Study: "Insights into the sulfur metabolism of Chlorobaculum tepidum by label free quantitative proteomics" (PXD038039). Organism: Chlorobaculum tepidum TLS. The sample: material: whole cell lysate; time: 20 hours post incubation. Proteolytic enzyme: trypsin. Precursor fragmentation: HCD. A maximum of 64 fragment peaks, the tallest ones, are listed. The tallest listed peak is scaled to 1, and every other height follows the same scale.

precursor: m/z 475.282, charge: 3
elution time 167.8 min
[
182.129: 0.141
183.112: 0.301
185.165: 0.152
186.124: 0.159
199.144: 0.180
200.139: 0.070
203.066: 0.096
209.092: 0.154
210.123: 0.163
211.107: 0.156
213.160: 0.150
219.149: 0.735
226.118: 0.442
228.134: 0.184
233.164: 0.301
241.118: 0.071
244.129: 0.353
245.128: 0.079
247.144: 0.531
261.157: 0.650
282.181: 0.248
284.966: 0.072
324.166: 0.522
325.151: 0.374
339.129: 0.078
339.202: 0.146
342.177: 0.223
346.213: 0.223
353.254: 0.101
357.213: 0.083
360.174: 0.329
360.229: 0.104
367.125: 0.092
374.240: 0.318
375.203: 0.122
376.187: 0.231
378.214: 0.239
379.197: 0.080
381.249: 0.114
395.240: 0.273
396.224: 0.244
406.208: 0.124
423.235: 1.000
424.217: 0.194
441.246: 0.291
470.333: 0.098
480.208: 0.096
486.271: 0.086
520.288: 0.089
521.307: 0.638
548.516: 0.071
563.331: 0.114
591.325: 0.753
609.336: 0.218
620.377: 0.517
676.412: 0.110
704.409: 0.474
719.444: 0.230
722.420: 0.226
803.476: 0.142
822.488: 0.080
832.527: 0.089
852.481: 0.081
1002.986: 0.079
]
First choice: [Gln->pyro-Glu]-QVNVPALVVFLNK
Match confidence: confident, 99%
Mods: cyclisation to pyroglutamate on the N-terminus
Calculated monoisotopic mass: 1422.8235 Da
Share of listed intensity explained: 34%
Precursor neutral mass: 1422.824 Da
Residues whose order the peaks leave open: Q1-V2, P5-A6, N12-K13
Ion assignments: y2+ (261.157), y3+ (374.240), y4+ (521.307), y5+ (620.377), y6+ (719.444), y6++ (360.229), y7+ (832.527), b2+ (211.107), b3+ (325.151), b4+ (424.217), y2-NH3+ (244.129), y3-NH3+ (357.213), b4-H2O+ (406.208), a2+ (183.112), a4+ (396.224), int. PAL (282.181), int. VVF (346.213), int. FLN (375.203), int. VPAL (381.249)